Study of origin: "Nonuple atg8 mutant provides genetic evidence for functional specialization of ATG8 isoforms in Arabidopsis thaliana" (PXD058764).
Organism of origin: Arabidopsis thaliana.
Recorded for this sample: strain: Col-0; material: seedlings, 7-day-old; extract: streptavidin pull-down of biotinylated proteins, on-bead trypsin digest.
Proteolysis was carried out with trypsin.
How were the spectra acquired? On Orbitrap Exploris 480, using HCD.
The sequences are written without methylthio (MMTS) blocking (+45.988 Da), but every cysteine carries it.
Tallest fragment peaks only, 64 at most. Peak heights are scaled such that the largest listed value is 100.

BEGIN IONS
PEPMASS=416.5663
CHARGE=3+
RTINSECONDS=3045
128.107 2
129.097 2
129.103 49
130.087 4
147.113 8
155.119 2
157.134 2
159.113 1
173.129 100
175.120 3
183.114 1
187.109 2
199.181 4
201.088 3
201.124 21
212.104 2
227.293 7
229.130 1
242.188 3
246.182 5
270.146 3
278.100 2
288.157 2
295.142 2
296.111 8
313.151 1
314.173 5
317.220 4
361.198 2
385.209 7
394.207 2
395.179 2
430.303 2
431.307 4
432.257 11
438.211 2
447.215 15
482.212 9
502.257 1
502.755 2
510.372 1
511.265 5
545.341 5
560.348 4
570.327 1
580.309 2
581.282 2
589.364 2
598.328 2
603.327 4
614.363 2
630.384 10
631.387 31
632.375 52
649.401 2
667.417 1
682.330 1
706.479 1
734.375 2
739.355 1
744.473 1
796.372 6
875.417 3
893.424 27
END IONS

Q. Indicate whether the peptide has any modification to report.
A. No.

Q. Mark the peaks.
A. 129.103 y1-H2O, 130.087 y1-NH3, 147.113 y1, 199.181 a2, 212.104 internal-PGG, 270.146 internal-TVS-H2O, 278.100 y2-H2O, 288.157 internal-TVS, 296.111 y2, 313.151 internal-PGGT, 395.179 y3, 438.211 y9-H2O++, 447.215 y9++, 482.212 y4, 502.257 y10-H2O++, 502.755 y10-NH3++, 511.265 y10++, 581.282 y5, 649.401 b7-H2O, 667.417 b7, 682.330 y6, 739.355 y7, 796.372 y8, 875.417 y9-H2O, 893.424 y9

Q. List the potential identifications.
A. ILKPGGTVSVCK 99%

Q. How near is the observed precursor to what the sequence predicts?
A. The theoretical value, m/z 416.5665, yields a relative error of -0.5 ppm.